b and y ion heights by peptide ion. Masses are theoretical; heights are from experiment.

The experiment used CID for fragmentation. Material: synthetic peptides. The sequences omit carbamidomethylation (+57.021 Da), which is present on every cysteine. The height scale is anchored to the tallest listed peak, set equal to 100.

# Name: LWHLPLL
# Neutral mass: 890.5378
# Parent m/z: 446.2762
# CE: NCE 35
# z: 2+
Product m/z	Abundance	annotation
132.10	7	y1
245.19	8	y2
300.17	6	b2
324.19	16	b5(2+)
342.24	14	y3
380.73	77	b6(2+)
389.73	27	y6(2+)
437.23	100	b3
455.32	7	y4
550.31	14	b4
592.38	4	y5
647.37	21	b5
760.45	64	b6
778.46	8	y6
$$$$

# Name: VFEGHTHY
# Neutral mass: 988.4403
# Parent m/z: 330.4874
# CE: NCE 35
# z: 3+
Product m/z	Abundance	annotation
182.08	3	y1
247.14	5	b2
307.64	4	y5(2+)
372.16	27	y6(2+)
404.69	5	b7(2+)
445.69	100	y7(2+)
614.27	2	y5
$$$$

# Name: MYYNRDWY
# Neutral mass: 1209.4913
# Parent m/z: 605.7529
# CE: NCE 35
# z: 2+
Product m/z	Abundance	annotation
182.08	12	y1
295.11	28	b2
368.16	9	y2
422.18	1	b6(2+)
458.17	15	b3
458.70	4	y6(2+)
483.19	3	y3
515.22	94	b7(2+)
540.23	10	y7(2+)
572.22	5	b4
639.29	5	y4
728.32	9	b5
753.33	22	y5
843.35	22	b6
916.39	100	y6
1029.42	56	b7
1079.46	14	y7
$$$$

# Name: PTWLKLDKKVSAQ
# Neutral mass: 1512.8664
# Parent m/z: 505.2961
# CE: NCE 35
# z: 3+
Product m/z	Abundance	annotation
147.08	5	y1
199.11	9	b2
218.11	1	y2
305.15	2	y3
330.71	6	y6(2+)
370.23	2	b6(2+)
385.19	8	b3
388.22	3	y7(2+)
404.21	2	y4
427.74	9	b7(2+)
444.76	13	y8(2+)
491.79	7	b8(2+)
498.27	2	b4
508.81	2	y9(2+)
532.31	9	y5
555.84	5	b9(2+)
565.35	16	y10(2+)
605.37	8	b10(2+)
626.37	6	b5
648.89	6	b11(2+)
658.39	84	y11(2+)
660.40	12	y6
684.41	91	b12(2+)
708.91	100	y12(2+)
739.45	2	b6
775.43	17	y7
854.48	5	b7
888.51	4	y8
1016.61	1	y9
$$$$

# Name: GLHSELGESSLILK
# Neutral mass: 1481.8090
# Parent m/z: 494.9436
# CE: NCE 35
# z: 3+
Product m/z	Abundance	annotation
147.11	3	y1
171.11	1	b2
187.14	8	y3(2+)
243.69	1	y4(2+)
260.20	15	y2
287.20	2	y5(2+)
308.17	1	b3
319.17	15	b6(2+)
330.72	18	y6(2+)
347.68	15	b7(2+)
373.28	16	y3
395.20	6	b4
412.20	65	b8(2+)
423.75	9	y8(2+)
455.72	26	b9(2+)
480.29	4	y9(2+)
486.36	17	y4
524.25	10	b5
555.77	7	b11(2+)
573.40	31	y5
588.33	2	y11(2+)
612.32	18	b12(2+)
637.33	41	b6
660.43	100	y6
668.86	15	b13(2+)
694.35	17	b7
789.47	13	y7
823.39	15	b8
846.49	13	y8
1110.54	1	b11
$$$$

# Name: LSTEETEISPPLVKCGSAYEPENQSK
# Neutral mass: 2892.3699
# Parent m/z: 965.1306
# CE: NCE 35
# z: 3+
Product m/z	Abundance	annotation
476.25	2	y4
560.26	1	b5
605.29	1	y5
661.30	3	b6
685.29	4	y12(2+)
702.34	26	y6
749.34	20	y13(2+)
762.91	1	b14(2+)
790.35	7	b7
798.87	7	y14(2+)
831.38	12	y7
855.41	3	y15(2+)
903.43	11	b8
903.94	8	y16(2+)
914.95	3	b17(2+)
950.47	5	b18(2+)
952.46	100	y17(2+)
990.46	6	b9
994.45	13	y8
995.98	93	y18(2+)
1032.00	3	b19(2+)
1052.52	42	y19(2+)
1065.48	5	y9
1087.52	6	b10
1096.53	15	b20(2+)
1117.04	8	y20(2+)
1152.52	2	y10
1167.57	28	y21(2+)
1184.57	1	b11
1209.54	4	y11
1232.09	14	y22(2+)
1266.59	2	b23(2+)
1296.61	5	y23(2+)
1297.65	4	b12
1347.13	1	y24(2+)
1369.57	4	y12
1390.65	2	y25(2+)
1396.72	5	b13
$$$$